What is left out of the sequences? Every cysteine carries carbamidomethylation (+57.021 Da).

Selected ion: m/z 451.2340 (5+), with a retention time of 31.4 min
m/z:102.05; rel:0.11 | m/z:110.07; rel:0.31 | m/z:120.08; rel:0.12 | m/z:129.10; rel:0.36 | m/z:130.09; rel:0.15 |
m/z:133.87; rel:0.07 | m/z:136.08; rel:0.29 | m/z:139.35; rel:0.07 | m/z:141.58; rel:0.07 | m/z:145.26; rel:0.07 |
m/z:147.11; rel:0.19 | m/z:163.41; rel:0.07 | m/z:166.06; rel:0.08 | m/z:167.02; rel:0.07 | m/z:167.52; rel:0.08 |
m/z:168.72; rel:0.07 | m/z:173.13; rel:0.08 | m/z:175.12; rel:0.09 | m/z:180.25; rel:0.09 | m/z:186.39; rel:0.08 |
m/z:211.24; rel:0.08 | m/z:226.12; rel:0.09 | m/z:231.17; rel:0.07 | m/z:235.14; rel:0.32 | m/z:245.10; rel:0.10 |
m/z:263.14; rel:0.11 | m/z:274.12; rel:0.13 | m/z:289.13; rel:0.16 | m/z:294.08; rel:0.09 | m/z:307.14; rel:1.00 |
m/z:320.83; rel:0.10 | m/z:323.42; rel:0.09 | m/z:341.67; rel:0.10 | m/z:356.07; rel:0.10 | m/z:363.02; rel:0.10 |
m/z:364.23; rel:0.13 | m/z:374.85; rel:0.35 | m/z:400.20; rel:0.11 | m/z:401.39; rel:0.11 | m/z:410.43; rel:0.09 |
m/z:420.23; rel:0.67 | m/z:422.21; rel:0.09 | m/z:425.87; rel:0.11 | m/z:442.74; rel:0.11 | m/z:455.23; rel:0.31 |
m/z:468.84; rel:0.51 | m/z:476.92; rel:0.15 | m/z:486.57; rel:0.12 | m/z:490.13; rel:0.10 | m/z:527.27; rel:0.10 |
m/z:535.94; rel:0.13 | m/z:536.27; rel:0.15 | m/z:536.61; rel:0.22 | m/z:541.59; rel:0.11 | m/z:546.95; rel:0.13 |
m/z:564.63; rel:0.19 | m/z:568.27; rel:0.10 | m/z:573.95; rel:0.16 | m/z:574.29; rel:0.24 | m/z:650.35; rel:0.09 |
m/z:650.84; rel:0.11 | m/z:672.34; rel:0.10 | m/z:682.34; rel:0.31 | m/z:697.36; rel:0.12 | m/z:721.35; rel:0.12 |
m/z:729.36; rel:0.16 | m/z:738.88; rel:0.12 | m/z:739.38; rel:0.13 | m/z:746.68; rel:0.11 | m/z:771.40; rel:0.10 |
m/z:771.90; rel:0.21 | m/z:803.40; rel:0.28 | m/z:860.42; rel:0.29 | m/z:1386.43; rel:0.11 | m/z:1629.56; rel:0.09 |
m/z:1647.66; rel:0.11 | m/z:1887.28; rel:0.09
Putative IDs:
- VYHQLM[Oxidation]GHRPQLENLLCK: firm, 99%
Modifications: oxidation on M6
Chemical formula: C98H158N30O27S2
Calculated mass: 2251.1354 Da
Error: -0.8 ppm
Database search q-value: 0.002
Protein: E3 ubiquitin-protein ligase UBR4 (UBR4, Q5T4S7)
Protein positions: 3749-3766
Protein's organism: Homo sapiens
Explained peaks:
  147.11 y1
  307.14 y2
  420.23 y3
  263.14 b2
  400.20 b3
  682.34 b11^2
  455.23 b11^3
  738.88 b12^2
  803.40 b13^2
  535.94 b13^3
  860.42 b14^2
  573.95 b14^3
  129.10 y1-18
  130.09 y1-17
  289.13 y2-18
  235.14 a2
  102.05 immonium E
  110.07 immonium H
  136.08 immonium Y
  536.27 b13^3 iso1
  536.61 b13^3 iso2
  574.29 b14^3 iso1
  739.38 b12^2 iso1

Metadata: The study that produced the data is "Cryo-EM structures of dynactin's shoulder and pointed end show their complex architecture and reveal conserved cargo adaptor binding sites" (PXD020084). The sample derives from Homo sapiens. Experimental condition: run type: fraction series; material: purified dynactin complex from brain; treatment: BS3 crosslinking; dose: 1.5 mM BS3; time: 2 hours crosslinking at 4 °C; extract: strong cation exchange crosslink enrichment; fraction: SCX fractions 24-27. For digestion, trypsin was used. Data acquired on Orbitrap Fusion Lumos.